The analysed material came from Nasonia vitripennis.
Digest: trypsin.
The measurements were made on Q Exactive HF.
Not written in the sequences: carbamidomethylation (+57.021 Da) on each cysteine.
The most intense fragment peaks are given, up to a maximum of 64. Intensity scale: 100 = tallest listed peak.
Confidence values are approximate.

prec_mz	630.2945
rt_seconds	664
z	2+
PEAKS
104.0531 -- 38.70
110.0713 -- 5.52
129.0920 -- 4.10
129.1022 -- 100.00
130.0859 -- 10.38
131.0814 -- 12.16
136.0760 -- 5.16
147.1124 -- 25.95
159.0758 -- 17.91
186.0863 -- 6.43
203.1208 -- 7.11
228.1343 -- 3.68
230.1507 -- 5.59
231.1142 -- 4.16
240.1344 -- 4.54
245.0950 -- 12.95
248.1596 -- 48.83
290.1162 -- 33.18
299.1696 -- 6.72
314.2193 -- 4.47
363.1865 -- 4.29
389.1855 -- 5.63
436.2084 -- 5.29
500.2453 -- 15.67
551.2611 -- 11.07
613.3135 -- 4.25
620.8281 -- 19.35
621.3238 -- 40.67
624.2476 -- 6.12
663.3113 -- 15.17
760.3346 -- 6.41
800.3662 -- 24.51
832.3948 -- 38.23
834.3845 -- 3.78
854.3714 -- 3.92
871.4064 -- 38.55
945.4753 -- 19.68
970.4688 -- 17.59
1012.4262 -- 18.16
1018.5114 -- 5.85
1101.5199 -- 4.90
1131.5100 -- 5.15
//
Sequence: SAMVAHYHDTK
Confidence in the match: 99%
Competing matches: none
Mods: none
Calculated mass: 1258.5765 Da
Mass error: -1.6 ppm
Matched intensity: 72%
Backbone bonds with an ion: 9 of 10
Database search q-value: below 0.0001
Precursor neutral mass: 1258.574 Da
Order not fixed by the main ion series: S1-A2
Assignments:
mz,ion
104.0531,imm(M)
110.0713,imm(H)
129.1022,y1-H2O
130.0859,y1-NH3
131.0814,a2
136.0760,imm(Y)
147.1124,y1
159.0758,b2
203.1208,int(MV-CO)
230.1507,y2-H2O
231.1142,int(MV)
248.1596,y2
290.1162,b3
363.1865,y3
389.1855,b4
436.2084,y7 2+
500.2453,y4
551.2611,y9 2+
663.3113,y5
760.3346,b7
800.3662,y6
854.3714,y7-NH3
871.4064,y7
970.4688,y8
1012.4262,b9
1101.5199,y9